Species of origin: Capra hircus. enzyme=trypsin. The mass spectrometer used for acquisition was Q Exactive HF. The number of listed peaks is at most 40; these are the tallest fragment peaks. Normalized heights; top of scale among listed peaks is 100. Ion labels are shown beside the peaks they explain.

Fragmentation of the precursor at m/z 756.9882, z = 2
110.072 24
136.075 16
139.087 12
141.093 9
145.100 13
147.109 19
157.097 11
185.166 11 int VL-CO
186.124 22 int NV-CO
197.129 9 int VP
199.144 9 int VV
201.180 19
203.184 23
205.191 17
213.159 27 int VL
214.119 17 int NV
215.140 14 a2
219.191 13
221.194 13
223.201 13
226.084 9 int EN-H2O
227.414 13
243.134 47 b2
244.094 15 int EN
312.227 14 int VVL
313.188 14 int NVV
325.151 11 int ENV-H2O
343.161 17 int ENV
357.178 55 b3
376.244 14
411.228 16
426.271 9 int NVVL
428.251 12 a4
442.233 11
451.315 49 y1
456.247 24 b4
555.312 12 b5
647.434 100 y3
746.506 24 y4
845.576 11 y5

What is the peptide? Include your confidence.
- IENVVLVVPVK[iTRAQ8plex], high

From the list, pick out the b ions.
b2, b3, b4 and b5.

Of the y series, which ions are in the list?
y1, y3, y4 and y5.

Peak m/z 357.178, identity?
The m/z 357.178 peak is b3, meaning the first 3 residues (IEN), charge 1+.

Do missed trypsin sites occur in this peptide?
Count: 0.